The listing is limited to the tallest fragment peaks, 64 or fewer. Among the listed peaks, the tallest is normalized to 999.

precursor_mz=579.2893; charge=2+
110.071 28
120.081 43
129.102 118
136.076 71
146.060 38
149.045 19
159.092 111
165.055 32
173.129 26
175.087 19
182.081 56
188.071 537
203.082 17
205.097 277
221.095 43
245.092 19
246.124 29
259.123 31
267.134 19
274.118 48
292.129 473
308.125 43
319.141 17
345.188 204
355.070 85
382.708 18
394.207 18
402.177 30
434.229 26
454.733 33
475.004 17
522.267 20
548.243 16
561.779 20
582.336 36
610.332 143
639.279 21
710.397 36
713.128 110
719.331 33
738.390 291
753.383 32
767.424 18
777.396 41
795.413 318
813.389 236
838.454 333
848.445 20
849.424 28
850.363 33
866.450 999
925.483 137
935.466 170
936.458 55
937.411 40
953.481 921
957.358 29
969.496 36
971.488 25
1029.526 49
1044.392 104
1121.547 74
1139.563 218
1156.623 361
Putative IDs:
* TSRPPAQGASW | firm
Modifications: none
Calculated mass: 1156.5625 Da
Explained intensity: 66%
Bond coverage: 7 of 10
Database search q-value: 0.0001
Source protein: Cyclin-G-associated kinase (GAK, O14976)
Protein positions: 1121-1131
Organism: Homo sapiens
Order not shown by the fragments: T1-S2, P4-A6
Annotation:
110.071 28 ?
120.081 43 ?
129.102 118 ?
136.076 71 ?
146.060 38 ?
149.045 19 ?
159.092 111 imm. W
165.055 32 ?
173.129 26 ?
175.087 19 ?
182.081 56 ?
188.071 537 ?
203.082 17 ?
205.097 277 y1
221.095 43 ?
245.092 19 ?
246.124 29 ?
259.123 31 ?
267.134 19 ?
274.118 48 y2-H2O
292.129 473 y2
308.125 43 ?
319.141 17 ?
345.188 204 b3
355.070 85 ?
382.708 18 ?
394.207 18 PPAQ internal
402.177 30 y4-H2O
434.229 26 ?
454.733 33 ?
475.004 17 ?
522.267 20 b5-NH3
548.243 16 y5
561.779 20 ?
582.336 36 a6
610.332 143 b6
639.279 21 ?
710.397 36 a7
713.128 110 ?
719.331 33 ?
738.390 291 b7
753.383 32 ?
767.424 18 ?
777.396 41 b8-H2O
795.413 318 b8
813.389 236 y8
838.454 333 a9
848.445 20 b9-H2O
849.424 28 b9-NH3
850.363 33 ?
866.450 999 b9
925.483 137 a10
935.466 170 b10-H2O
936.458 55 b10-NH3
937.411 40 ?
953.481 921 b10
957.358 29 ?
969.496 36 y9
971.488 25 ?
1029.526 49 ?
1044.392 104 ?
1121.547 74 ?
1139.563 218 ?
1156.623 361 ?

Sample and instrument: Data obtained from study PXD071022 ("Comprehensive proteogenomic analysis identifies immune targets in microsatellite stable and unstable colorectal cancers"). Biological source: Homo sapiens. Experimental condition: material: primary tumor tissue (colon); clinical group: colorectal adenocarcinoma; extract: HLA class I peptides (W6/32 immunoprecipitation). No digest: the peptides were measured without adding a protease. MS/MS acquired on Orbitrap Ascend.